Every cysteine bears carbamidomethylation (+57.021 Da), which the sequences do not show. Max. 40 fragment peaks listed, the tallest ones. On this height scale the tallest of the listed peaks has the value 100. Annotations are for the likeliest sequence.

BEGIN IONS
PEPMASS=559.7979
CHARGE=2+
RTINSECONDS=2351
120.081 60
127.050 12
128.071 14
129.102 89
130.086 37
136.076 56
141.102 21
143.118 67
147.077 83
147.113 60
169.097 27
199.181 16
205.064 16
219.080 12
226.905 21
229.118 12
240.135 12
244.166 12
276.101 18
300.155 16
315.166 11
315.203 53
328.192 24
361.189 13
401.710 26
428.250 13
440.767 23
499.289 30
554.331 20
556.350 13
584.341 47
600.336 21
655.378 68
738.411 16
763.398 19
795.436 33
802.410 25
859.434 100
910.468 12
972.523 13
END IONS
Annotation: 147.08 y2 +AG | 315.17 b3 +KAD | 428.25 b4 +I | 584.34 b6 +GV | 655.38 b7 +A | 328.19 b7++ | 802.41 b8 +M[Oxidation] | 401.71 b8++ | 859.43 b9 +G | 972.52 b10 +I | 738.41 b8-CH4SO | 795.44 b9-CH4SO | 556.35 a6 | 276.10 int AM[Oxidation]G | 300.16 int ADI
Best match: KADIGVAM[Oxidation]GIAG
Estimated probability: 99%
Also possible: none
Molecular formula: C47H83N13O16S
Precursor error: +1.0 ppm
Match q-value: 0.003
Stretches of unproven order: K1-D3, G5-V6, A11-G12

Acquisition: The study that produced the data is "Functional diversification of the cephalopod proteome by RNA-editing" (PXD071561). Sample organism: Doryteuthis pealeii. The study examines how extensive ADAR-mediated RNA editing in the squid Doryteuthis pealeii diversifies its proteome. Recoded peptides were measured by quantitative proteomics, together with acetylation, ADP-ribosylation and ubiquitin enrichments and matching abundance runs, to assess effects on protein stability, localization, modifications and activity. Enzymatic digestion was performed using trypsin. Run on Orbitrap Exploris 480, fragmented with HCD.